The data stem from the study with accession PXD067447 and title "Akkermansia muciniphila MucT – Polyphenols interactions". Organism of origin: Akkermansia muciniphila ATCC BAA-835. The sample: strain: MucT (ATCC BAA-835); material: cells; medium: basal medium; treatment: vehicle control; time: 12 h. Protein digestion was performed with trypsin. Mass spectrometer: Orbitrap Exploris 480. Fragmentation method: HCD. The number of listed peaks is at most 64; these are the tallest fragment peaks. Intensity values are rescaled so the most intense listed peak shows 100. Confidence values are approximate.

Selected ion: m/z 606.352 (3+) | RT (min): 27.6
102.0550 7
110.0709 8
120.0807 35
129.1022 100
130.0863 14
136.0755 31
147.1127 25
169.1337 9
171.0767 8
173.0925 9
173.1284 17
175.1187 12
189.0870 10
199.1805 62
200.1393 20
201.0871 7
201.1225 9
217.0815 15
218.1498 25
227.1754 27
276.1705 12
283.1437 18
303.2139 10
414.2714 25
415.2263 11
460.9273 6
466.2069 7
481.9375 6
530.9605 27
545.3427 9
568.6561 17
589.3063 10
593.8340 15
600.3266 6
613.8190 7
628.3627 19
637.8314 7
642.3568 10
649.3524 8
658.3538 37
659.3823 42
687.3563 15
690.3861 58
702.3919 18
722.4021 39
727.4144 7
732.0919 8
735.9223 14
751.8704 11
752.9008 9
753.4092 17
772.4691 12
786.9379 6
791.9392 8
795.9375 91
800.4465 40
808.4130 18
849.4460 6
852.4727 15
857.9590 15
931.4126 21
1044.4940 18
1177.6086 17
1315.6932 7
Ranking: {"IIFKETMDRIGVPVAK": "99%"}
Modifications: none; Elemental formula: C83H141N21O22S; Monoisotopic mass: 1816.0281 Da; Matched intensity: 57%; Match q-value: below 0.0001; Taxon: Akkermansia muciniphila; Residues the ladder does not order: T6-V12, P13-V14
Peak annotations:
102.0550 7 E immonium
110.0709 8 ?
120.0807 35 F immonium
129.1022 100 y1-H2O
130.0863 14 y1-NH3
136.0755 31 ?
147.1127 25 y1
169.1337 9 ?
171.0767 8 ?
173.0925 9 ?
173.1284 17 ?
175.1187 12 ?
189.0870 10 ?
199.1805 62 a2
200.1393 20 y2-H2O
201.0871 7 ?
201.1225 9 y2-NH3
217.0815 15 ?
218.1498 25 y2
227.1754 27 b2
276.1705 12 int. FK
283.1437 18 ?
303.2139 10 ?
414.2714 25 y4
415.2263 11 ?
460.9273 6 ?
466.2069 7 ?
481.9375 6 y13+++
530.9605 27 y14+++
545.3427 9 ?
568.6561 17 y15+++
589.3063 10 ?
593.8340 15 y11++
600.3266 6 ?
613.8190 7 ?
628.3627 19 ?
637.8314 7 ?
642.3568 10 ?
649.3524 8 y12-H2O++
658.3538 37 y12++
659.3823 42 ?
687.3563 15 ?
690.3861 58 ?
702.3919 18 b12++
722.4021 39 y13++
727.4144 7 ?
732.0919 8 ?
735.9223 14 ?
751.8704 11 ?
752.9008 9 ?
753.4092 17 ?
772.4691 12 ?
786.9379 6 y14-H2O++
791.9392 8 b14-NH3++
795.9375 91 y14++
800.4465 40 b14++
808.4130 18 ?
849.4460 6 ?
852.4727 15 y15++
857.9590 15 ?
931.4126 21 ?
1044.4940 18 ?
1177.6086 17 ?
1315.6932 7 y12